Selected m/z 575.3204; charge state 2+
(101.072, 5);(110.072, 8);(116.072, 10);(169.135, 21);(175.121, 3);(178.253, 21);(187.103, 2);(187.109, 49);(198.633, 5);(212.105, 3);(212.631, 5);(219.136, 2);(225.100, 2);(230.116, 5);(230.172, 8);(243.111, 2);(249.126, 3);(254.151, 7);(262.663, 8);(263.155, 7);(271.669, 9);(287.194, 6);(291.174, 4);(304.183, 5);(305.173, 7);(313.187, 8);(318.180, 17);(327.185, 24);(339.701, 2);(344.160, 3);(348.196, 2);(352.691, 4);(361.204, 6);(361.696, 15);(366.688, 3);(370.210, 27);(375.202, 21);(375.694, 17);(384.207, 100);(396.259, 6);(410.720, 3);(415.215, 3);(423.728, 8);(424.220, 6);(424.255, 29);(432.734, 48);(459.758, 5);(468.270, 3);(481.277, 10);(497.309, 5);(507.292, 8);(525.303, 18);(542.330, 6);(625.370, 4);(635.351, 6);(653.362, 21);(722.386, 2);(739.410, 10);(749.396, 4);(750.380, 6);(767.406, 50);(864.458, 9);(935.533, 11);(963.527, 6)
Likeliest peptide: [TMT6plex]-GHTQNPVPA [99%]
Mods: a TMT 6/10/11-plex tag on the N-terminus
Theoretical neutral mass: 1148.6141 Da
Intensity explained: 70%
Precursor neutral mass: 1148.626 Da
Peak identities:
384.207  b5^2+
767.406  b5
187.109  y2
432.734  b6^2+
424.255  b2
327.185  b4^2+
375.202  b5-H2O^2+
653.362  b4
525.303  b3
375.694  b5-NH3^2+
318.180  b4-H2O^2+
935.533  a7
739.410  a5
864.458  b6
230.172  whole tag
110.072  immonium H
423.728  b6-H2O^2+
507.292  b3-H2O
287.194  b1
424.220  b6-NH3^2+
963.527  b7
396.259  a2
750.380  b5-NH3
635.351  b4-H2O
101.072  immonium Q
230.116  int. TQ
497.309  a3
749.396  b5-H2O
625.370  a4
344.160  int. TQN
212.105  int. NP
243.111  int. QN

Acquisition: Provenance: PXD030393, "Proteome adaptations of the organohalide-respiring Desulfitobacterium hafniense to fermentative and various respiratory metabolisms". The specimen is from Desulfitobacterium hafniense DCB-2. Conditions of this sample: strain: DCB-2; material: cells; extract: OFF-Gel peptide fraction; fraction: 09. Digestion was done with trypsin. The peptide ions were fragmented by HCD; the mass spectrometer was Orbitrap Fusion Lumos.